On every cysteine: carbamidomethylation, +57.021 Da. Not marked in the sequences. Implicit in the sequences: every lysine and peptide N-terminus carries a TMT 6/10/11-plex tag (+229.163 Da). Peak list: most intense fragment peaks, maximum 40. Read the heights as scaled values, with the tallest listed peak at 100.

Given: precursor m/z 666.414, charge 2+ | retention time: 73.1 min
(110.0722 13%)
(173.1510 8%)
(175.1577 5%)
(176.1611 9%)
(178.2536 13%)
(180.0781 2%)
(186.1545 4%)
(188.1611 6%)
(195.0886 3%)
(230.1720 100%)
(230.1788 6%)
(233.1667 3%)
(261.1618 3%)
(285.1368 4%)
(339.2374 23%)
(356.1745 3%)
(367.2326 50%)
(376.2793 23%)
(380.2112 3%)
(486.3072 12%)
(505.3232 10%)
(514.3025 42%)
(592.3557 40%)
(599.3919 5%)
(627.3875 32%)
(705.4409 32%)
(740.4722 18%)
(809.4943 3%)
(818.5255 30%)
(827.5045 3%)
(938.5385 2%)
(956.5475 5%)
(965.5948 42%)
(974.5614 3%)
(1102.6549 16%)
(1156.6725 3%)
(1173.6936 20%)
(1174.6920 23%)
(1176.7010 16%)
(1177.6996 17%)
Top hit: HFIISEK - 99%
Mods: only the fixed ones
Theoretical neutral mass: 1330.8015 Da
Explained intensity: 75%
Bonds covered: 6 of 6
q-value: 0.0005
Observed mass: 1330.813 Da
Peak identities: immonium H at 110.0722 | intact tag at 230.1720 | FI-CO internal at 233.1667 | FI internal at 261.1618 | a1 at 339.2374 | b1 at 367.2326 | y1 at 376.2793 | a2 at 486.3072 | y2 at 505.3232 | b2 at 514.3025 | y3 at 592.3557 | a3 at 599.3919 | b3 at 627.3875 | y4 at 705.4409 | b4 at 740.4722 | b5-H2O at 809.4943 | y5 at 818.5255 | b5 at 827.5045 | b6-H2O at 938.5385 | b6 at 956.5475 | y6 at 965.5948

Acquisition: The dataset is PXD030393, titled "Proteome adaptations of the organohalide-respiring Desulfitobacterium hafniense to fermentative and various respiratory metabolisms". Species: Desulfitobacterium hafniense DCB-2. Experimental condition: strain: DCB-2; material: cells; extract: OFF-Gel peptide fraction; fraction: 09. The peptides result from digestion with trypsin. Recorded with HCD fragmentation (instrument: Orbitrap Fusion Lumos).